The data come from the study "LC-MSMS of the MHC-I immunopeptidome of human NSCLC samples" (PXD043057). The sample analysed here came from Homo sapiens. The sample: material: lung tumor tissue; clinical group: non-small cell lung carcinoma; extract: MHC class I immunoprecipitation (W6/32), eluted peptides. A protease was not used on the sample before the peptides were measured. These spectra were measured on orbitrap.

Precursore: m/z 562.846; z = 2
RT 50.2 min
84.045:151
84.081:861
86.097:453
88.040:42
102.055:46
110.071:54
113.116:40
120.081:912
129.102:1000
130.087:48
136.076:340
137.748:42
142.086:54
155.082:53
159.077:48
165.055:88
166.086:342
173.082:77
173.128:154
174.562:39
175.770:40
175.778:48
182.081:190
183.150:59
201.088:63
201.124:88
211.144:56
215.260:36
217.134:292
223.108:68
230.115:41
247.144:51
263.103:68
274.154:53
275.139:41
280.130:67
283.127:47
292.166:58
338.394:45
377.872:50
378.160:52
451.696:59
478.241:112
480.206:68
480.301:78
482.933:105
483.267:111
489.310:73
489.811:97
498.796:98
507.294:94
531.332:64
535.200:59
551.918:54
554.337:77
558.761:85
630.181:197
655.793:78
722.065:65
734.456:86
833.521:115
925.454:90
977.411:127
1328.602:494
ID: KYVKVKVNF - very high, 99%
PTMs: none
Molecular formula: C55H89N13O12
Explained intensity: 37%
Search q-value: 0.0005
From protein: Fermitin family homolog 2 (FERMT2, Q96AC1)
Position in protein: 107-115
Organism: Homo sapiens
Measured neutral mass: 1123.677 Da
Order not shown by the fragments: K4-V5, K6-V7
Peak annotations: F immonium = 120.081, K-NH3 immonium = 84.081, y1 = 166.086, Y immonium = 136.076, y7 = 833.521, y8++ = 498.796, y4 = 507.294, y6 = 734.456, b8++ = 480.301, p-NH3++ = 554.337, y2-NH3 = 263.103, y2 = 280.130, b2 = 292.166, b2-H2O = 274.154, b2-NH3 = 275.139